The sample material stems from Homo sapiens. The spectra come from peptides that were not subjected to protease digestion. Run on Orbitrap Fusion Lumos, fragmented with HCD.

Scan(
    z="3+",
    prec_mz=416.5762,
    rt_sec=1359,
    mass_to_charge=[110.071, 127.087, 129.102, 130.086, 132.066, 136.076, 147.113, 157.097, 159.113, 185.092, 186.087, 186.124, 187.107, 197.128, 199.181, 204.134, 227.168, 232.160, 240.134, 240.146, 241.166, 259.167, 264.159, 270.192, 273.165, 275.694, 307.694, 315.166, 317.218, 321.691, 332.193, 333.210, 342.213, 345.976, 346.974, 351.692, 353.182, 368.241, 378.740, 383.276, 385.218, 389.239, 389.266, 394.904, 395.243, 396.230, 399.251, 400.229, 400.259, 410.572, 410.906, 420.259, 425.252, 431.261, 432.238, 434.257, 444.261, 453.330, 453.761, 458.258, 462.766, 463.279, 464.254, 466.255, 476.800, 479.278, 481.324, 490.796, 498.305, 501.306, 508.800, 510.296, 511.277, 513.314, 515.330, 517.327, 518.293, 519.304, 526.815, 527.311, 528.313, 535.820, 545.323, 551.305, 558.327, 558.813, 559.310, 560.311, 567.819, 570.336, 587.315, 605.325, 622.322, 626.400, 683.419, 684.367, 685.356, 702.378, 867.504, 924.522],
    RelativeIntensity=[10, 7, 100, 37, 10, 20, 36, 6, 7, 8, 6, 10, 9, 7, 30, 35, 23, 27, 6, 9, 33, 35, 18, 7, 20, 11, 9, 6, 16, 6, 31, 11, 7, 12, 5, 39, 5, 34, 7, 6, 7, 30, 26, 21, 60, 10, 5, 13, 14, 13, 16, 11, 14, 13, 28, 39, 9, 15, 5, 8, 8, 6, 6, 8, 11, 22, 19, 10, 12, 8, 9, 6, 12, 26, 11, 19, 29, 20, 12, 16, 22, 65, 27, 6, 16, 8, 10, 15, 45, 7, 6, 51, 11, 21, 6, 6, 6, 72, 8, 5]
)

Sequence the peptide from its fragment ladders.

Taking the precursor at m/z 416.5762 with its charge of 3+, we get a neutral mass of 1246.707 Da.

y ions read from the C-terminal end; the starting point is water plus a proton (19.018):
y1 147.113: +128.095 = K
y2 204.134: +57.021 = G
y3 317.218: +113.084 = L/I
y4 464.254: +147.036 = M(+15.99)
y6 622.322: +158.068 = a gap that fits A + S, or G + T (order open)
From the last y ion to the whole peptide (MH+): 625.39 = an unassigned stretch

b ions, from the N-terminus, starting at a proton (1.007):
b? 383.276: +382.269 = an unassigned stretch
b? 498.305: +115.029 = D
b? 626.400: +128.095 = K
b? 683.419: +57.019 = G

Given the precursor mass, the b ion at 683.419 and the y ion at 464.254 break bonds that are 101.05 apart: T

These singly charged ions give only part of the sequence: {382.269}DKGTM(ox)LGK. Mass does not tell L from I, so L stands for either.

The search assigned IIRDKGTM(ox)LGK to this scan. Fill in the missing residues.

Gap 382.269 -> IIR (382.269)
The whole peptide comes to 1246.707 Da, against 1246.707 measured.

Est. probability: 0.99
Assignments:
y1-H2O 129.102
y1-NH3 130.086
y1 147.113
y3 2+ 159.113
y2-H2O 186.124
y2-NH3 187.107
a2 199.181
y2 204.134
y3 317.218
b6-H2O 2+ 333.210
b6 2+ 342.213
b3 383.276
internal-IRD 385.218
parent-CH4SO 3+ 395.243
internal-RDK 400.229
parent-H2O 3+ 410.572
parent-H2O 3+ isotope 410.906
y4 464.254
b8 2+ 466.255
y9-CH4SO 2+ 479.278
b4 498.305
y5-CH4SO 501.306
y9 2+ 511.277
internal-IRDK 513.314
y10-CH4SO 2+ 535.820
b10 2+ 551.305
y6-CH4SO 558.327
y10-H2O 2+ 558.813
y10-NH3 2+ 559.310
y10 2+ 567.819
y6 622.322
b5 626.400
b6 683.419
b8-CH4SO 867.504